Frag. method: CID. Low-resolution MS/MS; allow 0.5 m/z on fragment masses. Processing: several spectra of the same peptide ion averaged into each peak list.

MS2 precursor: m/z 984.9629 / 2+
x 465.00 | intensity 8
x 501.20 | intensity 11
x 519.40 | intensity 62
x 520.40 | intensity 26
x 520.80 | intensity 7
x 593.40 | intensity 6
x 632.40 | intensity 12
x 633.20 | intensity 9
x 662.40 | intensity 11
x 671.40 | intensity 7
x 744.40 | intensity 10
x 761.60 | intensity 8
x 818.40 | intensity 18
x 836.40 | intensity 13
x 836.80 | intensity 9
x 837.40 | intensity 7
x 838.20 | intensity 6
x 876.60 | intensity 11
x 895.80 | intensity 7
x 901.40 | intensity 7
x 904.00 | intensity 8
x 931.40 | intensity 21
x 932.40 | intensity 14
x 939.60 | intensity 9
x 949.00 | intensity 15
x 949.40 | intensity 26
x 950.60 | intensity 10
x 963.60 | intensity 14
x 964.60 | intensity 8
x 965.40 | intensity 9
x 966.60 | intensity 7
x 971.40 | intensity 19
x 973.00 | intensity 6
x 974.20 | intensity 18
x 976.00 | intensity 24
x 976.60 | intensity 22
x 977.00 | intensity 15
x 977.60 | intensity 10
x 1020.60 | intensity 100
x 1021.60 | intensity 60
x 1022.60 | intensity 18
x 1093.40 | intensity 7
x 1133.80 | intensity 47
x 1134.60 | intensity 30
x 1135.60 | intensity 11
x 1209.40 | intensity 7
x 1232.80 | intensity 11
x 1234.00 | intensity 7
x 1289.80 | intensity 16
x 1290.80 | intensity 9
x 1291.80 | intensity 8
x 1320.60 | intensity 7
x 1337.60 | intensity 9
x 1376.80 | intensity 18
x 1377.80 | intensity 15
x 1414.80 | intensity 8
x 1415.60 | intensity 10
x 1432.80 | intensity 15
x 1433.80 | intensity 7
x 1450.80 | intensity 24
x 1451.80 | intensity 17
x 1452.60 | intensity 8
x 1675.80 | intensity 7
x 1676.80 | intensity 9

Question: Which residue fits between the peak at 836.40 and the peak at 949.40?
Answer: Delta = 113.00; match: leucine or isoleucine (L/I) (residue mass 113.08).

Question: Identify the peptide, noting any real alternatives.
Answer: YDADQSGVIGSDELPGAFK - 0.99

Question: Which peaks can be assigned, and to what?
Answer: 1020.60: y10; 519.40: y5; 1021.60: y10 13C; 1133.80: y11; 520.40: y5 13C; 949.40: b9; 1450.80: b14; 976.00: p-H2O++; 1376.80: y14; 818.40: b8-H2O; 1451.80: b14 13C; 1289.80: y13; 1377.80: y14 13C; 1432.80: b14-H2O; 963.60: y9; 836.40: b8; 632.40: y6; 876.60: y8; 1232.80: y12; 662.40: b6-H2O; 950.60: b9 13C; 1337.60: b13; 1290.80: y13 13C; 1676.80: b17 13C; 964.60: y9 13C; 761.60: y7; 1675.80: b17; 1320.60: b13-NH3; 1234.00: y12 13C; 593.40: b5

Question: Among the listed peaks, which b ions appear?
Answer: b5, b8, b9, b13, b14 and b17.

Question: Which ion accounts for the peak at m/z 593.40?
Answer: m/z 593.40 corresponds to b5, i.e. the first 5 residues (YDADQ), charge 1+.